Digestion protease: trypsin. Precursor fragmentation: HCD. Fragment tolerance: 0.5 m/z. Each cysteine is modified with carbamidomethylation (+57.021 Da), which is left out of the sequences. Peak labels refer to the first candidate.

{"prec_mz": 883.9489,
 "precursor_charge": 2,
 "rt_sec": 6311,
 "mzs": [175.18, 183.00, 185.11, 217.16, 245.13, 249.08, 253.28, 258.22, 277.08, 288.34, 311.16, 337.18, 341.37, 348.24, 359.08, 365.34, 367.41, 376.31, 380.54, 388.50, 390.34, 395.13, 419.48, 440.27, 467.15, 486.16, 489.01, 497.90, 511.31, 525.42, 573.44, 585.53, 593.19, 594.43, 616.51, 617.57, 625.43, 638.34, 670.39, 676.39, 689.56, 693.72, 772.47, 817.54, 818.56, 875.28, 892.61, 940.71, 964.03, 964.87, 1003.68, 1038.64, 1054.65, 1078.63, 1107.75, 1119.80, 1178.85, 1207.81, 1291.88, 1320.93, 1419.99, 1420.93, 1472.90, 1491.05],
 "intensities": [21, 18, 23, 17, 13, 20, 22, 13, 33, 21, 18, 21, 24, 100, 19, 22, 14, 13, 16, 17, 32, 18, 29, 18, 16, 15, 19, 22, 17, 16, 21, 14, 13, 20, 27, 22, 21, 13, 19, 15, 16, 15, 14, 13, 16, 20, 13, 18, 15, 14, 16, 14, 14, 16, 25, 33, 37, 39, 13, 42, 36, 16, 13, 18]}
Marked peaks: 390.34 [y3 +NEK], 616.51 [y5 +LI], 892.61 [y7 +YI], 1078.63 [y9 +DA], 1207.81 [y10 +E], 1320.93 [y11 +L], 1419.99 [y12 +V], 1491.05 [y13 +A], 277.08 [b2 +M[+15.9949]E], 348.24 [b3 +A], 689.56 [b6 +VLE], 1038.64 [b9 +DAY], 258.22 [y2-H2O], 1472.90 [y13-H2O], 249.08 [a2], 875.28 [parent-H2O++], 1420.93 [y12 isotope]
Possible peptides: {"M[+15.9949]EAVLEDAYILINEK": 0.99}
Modifications: oxidation on M1
Molecular formula: C78H127N17O27S
Intensity explained: 35%
Protein's organism: Deinococcus radiodurans
Precursor neutral mass: 1765.883 Da